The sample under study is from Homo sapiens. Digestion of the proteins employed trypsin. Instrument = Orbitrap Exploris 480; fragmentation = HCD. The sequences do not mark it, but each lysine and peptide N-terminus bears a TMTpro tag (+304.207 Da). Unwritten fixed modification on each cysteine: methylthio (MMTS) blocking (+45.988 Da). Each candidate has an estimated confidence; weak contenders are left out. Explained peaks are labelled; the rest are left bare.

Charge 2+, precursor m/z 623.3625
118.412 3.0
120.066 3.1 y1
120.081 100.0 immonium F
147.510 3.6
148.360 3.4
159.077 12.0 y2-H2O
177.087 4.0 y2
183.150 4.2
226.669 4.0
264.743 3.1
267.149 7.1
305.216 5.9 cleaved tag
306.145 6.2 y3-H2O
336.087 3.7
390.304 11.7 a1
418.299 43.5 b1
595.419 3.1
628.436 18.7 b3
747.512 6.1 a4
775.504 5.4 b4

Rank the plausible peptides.
LPIFFFGT - very high

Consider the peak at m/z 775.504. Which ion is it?
For m/z 775.504, the assignment is b4: the first 4 residues (LPIF), charge 1+.